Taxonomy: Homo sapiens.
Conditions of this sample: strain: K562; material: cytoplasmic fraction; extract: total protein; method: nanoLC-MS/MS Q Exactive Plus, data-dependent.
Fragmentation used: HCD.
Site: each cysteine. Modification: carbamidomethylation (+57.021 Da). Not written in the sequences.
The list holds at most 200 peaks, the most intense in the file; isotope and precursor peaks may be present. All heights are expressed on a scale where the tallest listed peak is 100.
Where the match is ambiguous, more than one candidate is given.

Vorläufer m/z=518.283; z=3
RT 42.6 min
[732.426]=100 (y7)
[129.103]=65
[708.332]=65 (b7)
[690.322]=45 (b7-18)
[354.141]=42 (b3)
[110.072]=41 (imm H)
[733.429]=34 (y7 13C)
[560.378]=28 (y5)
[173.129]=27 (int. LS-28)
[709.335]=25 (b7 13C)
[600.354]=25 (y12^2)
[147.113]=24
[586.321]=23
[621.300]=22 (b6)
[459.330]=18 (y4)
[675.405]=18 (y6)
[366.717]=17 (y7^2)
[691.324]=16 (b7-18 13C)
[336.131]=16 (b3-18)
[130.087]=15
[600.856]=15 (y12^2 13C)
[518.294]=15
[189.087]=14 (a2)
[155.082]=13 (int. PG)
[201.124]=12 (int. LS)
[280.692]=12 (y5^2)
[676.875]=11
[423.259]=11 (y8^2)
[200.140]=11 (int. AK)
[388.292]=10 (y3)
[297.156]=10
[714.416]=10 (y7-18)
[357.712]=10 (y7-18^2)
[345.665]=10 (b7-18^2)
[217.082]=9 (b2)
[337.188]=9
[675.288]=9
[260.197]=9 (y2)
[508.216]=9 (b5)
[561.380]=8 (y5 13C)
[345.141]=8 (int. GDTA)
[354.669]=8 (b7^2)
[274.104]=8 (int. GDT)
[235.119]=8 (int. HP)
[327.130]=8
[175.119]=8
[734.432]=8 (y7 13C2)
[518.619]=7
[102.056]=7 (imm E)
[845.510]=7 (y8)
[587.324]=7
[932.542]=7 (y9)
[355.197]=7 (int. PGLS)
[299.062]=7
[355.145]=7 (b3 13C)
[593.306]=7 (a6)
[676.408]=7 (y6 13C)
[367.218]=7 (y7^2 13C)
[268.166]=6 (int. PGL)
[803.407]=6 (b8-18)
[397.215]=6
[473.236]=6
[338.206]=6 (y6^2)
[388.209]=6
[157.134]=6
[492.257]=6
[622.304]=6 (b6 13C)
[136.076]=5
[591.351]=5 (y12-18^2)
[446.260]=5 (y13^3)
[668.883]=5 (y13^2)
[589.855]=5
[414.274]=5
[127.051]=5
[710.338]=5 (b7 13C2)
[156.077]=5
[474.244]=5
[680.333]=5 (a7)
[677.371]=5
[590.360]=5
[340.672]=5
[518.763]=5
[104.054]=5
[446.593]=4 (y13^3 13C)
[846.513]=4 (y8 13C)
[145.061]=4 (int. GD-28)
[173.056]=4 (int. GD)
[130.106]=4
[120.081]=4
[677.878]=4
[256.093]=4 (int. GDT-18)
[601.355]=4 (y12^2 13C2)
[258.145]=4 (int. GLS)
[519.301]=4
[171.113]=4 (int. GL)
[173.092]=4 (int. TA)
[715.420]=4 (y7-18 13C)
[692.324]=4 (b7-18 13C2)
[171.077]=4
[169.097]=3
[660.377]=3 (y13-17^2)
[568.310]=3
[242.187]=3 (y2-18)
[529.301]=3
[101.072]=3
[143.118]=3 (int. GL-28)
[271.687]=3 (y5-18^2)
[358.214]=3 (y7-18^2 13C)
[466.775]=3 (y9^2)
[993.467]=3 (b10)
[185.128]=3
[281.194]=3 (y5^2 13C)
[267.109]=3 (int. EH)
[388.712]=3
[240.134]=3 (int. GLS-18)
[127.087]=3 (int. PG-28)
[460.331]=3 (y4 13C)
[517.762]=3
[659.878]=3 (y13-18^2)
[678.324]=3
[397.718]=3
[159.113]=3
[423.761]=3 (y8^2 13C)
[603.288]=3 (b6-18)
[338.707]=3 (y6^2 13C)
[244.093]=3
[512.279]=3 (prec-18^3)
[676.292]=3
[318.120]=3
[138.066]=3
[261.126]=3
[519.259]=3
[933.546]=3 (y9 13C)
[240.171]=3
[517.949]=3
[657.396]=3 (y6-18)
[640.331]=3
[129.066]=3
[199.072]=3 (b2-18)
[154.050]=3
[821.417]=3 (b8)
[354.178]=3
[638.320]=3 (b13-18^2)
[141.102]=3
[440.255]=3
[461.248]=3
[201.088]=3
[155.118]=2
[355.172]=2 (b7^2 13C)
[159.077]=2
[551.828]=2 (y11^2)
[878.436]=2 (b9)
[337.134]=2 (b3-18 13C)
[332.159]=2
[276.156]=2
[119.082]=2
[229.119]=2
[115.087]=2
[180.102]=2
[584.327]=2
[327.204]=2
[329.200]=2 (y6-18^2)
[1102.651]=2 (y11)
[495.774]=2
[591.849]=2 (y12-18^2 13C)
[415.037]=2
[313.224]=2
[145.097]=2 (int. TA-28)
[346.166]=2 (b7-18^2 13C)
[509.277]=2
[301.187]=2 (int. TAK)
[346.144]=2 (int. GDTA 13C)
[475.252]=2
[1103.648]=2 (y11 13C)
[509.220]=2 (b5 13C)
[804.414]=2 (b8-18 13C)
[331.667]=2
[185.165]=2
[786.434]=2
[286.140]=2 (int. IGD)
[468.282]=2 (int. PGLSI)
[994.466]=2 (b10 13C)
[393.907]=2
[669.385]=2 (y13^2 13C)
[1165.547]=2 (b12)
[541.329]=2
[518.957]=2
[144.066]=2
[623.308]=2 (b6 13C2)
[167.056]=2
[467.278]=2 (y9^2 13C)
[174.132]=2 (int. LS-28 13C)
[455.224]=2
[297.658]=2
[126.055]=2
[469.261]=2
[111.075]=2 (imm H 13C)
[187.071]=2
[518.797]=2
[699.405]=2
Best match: SEHPGLSIGDTAKKL - almost certain
Modified residues: none
Elemental formula: C67H113N19O23
Intensity explained: 69%
Protein match: High mobility group protein B2 (HMGB2, P26583)
Taxon: Homo sapiens
Observed mass: 1551.827 Da
Residues the ladder does not order: S1-E2, K14-L15